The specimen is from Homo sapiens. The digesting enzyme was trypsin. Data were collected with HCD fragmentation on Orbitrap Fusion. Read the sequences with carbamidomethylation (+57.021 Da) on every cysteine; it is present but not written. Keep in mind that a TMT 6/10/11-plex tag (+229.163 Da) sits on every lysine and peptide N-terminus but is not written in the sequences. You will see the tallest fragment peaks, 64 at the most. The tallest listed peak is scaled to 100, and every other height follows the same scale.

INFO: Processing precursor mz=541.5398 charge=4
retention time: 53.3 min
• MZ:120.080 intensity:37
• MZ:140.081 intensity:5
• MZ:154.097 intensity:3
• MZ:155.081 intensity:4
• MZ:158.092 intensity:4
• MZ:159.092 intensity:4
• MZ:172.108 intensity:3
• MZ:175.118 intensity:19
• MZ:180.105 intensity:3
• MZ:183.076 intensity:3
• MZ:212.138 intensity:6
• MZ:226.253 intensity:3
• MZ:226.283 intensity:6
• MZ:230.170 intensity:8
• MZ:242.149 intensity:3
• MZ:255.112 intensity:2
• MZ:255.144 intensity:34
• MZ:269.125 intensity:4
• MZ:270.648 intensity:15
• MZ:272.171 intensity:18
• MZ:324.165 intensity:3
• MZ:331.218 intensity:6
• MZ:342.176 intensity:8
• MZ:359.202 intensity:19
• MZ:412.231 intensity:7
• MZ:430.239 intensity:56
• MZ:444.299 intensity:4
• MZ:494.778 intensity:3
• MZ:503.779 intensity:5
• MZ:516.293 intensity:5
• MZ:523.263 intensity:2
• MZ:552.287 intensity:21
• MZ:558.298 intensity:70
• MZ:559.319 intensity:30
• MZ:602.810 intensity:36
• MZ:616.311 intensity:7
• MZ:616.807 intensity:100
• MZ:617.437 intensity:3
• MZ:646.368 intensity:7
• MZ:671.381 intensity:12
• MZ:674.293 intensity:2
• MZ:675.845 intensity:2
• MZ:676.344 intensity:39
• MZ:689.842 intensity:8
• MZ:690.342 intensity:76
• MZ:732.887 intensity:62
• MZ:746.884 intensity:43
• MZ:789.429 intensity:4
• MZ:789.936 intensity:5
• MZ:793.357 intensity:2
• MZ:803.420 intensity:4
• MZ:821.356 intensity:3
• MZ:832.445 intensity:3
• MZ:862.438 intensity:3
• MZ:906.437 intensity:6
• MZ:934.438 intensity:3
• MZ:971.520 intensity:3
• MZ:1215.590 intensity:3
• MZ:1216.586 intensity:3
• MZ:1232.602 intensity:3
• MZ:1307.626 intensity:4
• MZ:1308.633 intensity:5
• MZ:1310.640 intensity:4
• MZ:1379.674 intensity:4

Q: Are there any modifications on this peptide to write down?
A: The answer is no.

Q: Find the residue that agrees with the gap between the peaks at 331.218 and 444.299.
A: Gap of 113.081 observed, consistent with residue mass 113.084 for leucine or isoleucine (L/I).

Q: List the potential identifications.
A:
* TLDSWRDEFLIQASPR (prob. 99%)

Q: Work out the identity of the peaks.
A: imm F at 120.080, y1-NH3 at 158.092, imm W at 159.092, y1 at 175.118, y3++ at 180.105, whole tag at 230.170, int. IQ at 242.149, y2-NH3 at 255.144, y5-H2O++ at 270.648, y2 at 272.171, b1 at 331.218, y3-NH3 at 342.176, y3 at 359.202, y4-H2O at 412.231, y4 at 430.239, b2 at 444.299, b6++ at 494.778, b7++ at 552.287, y5 at 558.298, b8++ at 616.807, y6 at 671.381, b9++ at 690.342, b10++ at 746.884, b11++ at 803.420, b5 at 832.445, b6-NH3 at 971.520, b8-NH3 at 1215.590, b8-NH3 iso1 at 1216.586, b8 at 1232.602, b9 at 1379.674

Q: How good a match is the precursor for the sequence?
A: Theory gives m/z 541.5404; the error is then -1.0 ppm.

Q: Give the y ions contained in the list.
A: y1, y2, y3, y4, y5 and y6.